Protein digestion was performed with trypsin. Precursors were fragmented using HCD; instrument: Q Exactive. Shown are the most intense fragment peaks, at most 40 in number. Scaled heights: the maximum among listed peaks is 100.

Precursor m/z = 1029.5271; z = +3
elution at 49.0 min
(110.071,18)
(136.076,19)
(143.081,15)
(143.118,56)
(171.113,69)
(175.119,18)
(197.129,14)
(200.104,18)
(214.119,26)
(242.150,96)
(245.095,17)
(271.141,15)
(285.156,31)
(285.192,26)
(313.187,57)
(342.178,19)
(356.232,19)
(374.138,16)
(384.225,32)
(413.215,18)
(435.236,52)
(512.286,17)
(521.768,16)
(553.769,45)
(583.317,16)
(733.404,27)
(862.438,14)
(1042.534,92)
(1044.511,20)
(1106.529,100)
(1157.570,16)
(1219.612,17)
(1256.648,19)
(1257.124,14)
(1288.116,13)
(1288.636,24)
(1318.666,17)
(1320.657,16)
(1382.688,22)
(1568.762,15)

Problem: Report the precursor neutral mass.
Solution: With 1.00728 as the proton mass, (m/z − 1.00728) × 3 = 3085.559 Da.

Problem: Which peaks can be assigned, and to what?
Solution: 175.119 (y1), 435.236 (y3), 733.404 (y6), 862.438 (y7), 1106.529 (y9), 553.769 (y9 2+), 1219.612 (y10), 1382.688 (y11), 1568.762 (y13), 171.113 (b2), 242.150 (b3), 313.187 (b4), 384.225 (b5), 512.286 (b6), 583.317 (b7), 1042.534 (y9-CH4SO), 521.768 (y9-CH4SO 2+), 143.118 (a2), 285.192 (a4), 356.232 (a5), 143.081 (internal AA), 200.104 (internal AQ), 214.119 (internal AAA), 245.095 (internal PM(+15.99)), 271.141 (internal AAQ), 342.178 (internal AAAQ), 374.138 (internal PM(+15.99)E), 110.071 (H immonium), 136.076 (Y immonium)

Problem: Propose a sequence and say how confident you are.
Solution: AVAAAQAQLNSVEHGASVYLPM(+15.99)EGLQPYR
Confidence in the match: strong, 90%
Next best: none close

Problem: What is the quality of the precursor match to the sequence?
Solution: The theoretical m/z is 1029.5170, which gives an error of +9.8 ppm.

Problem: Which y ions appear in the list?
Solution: y1, y3, y6, y7, y9, y10, y11 and y13.

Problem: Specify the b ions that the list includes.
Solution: b2, b3, b4, b5, b6 and b7.

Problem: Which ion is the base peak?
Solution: The signal at m/z 1106.529 is annotated y9: the last 9 residues (PMEGLQPYR), charge 1+.